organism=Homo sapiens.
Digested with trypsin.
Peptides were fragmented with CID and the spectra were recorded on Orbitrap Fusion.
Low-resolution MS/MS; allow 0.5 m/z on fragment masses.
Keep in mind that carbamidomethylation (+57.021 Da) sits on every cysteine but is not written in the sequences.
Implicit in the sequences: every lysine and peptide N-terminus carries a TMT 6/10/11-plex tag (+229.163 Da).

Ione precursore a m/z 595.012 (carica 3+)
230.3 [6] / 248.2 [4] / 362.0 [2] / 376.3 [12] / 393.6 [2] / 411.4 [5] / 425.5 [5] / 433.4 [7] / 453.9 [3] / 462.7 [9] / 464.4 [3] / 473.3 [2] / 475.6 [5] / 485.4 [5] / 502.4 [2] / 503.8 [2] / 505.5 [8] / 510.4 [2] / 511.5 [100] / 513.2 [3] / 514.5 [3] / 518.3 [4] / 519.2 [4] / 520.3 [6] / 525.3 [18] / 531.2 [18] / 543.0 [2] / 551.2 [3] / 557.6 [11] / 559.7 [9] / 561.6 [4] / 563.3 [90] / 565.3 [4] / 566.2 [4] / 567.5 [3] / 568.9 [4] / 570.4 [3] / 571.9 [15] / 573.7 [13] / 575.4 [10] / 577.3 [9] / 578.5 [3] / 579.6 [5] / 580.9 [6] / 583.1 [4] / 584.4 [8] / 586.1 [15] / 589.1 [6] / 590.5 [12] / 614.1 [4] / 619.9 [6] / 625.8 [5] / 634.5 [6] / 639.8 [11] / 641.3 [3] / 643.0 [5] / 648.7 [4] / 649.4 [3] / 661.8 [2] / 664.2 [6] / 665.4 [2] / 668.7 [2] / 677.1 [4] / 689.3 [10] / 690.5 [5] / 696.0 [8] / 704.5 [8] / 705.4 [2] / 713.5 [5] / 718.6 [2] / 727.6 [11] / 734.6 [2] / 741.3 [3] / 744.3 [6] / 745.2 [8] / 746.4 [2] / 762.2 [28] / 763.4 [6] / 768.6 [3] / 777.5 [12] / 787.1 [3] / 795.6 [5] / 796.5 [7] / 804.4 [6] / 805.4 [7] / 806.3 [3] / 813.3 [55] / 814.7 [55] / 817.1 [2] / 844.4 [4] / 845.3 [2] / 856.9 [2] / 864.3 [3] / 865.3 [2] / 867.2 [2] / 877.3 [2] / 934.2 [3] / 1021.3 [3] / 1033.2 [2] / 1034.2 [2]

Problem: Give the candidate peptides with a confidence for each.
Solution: YKVGDQEEK (firm, 99%)

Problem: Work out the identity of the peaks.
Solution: b(5)²⁺ = 511.5, y(4) = 762.2, y(1) = 376.3, b(7)²⁺ = 639.8, b(6)²⁺ = 575.4, y(2) = 505.5, y(4) M+1 = 763.4, y(3) = 634.5